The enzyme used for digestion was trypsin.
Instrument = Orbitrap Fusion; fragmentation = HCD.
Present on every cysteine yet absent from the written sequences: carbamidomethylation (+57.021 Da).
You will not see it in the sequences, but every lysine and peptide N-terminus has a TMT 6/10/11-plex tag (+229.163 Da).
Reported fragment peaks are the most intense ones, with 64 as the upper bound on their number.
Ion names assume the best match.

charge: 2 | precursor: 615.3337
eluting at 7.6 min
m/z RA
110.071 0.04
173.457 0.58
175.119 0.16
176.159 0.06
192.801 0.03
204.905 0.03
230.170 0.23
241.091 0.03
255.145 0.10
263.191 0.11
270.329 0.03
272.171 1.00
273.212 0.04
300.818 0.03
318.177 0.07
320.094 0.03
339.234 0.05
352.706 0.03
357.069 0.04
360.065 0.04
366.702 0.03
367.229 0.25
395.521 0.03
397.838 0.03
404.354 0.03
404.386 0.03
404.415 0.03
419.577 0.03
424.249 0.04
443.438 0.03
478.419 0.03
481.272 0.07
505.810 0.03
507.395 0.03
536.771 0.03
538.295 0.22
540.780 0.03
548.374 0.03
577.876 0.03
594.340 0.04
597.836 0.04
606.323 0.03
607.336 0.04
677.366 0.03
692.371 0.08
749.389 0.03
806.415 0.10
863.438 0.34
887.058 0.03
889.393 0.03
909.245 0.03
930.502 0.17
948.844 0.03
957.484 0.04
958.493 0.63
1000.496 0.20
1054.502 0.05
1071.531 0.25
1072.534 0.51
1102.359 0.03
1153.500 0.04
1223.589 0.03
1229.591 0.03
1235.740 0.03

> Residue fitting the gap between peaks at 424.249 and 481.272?
A residue mass of 57.021, that of glycine (G), matches the observed gap of 57.023.

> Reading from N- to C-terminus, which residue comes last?
The residue is arginine (R).

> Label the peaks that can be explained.
175.119  y1 +R
272.171  y2 +P
692.371  y6
749.389  y7 +G
806.415  y8 +G
863.438  y9 +G
367.229  b1 +H
424.249  b2 +G
481.272  b3 +G
538.295  b4 +G
318.177  b5++ +P
366.702  b6++ +P
958.493  b8 +PE
255.145  y2-NH3
339.234  a1
930.502  a8
606.323  precursor-H2O++
110.071  immonium H
230.170  intact tag

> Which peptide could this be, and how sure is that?
HGGGPPPEPR
Match probability: 0.99

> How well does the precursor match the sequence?
Calculation gives m/z 615.3331, hence an error of +1.0 ppm.

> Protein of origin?
Cdc42 effector protein 5 (CDC42EP5, Q6NZY7), residues 52 to 61.

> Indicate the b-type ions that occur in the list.
b1, b2, b3, b4, b5, b6 and b8.

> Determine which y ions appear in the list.
y1, y2, y6, y7, y8 and y9.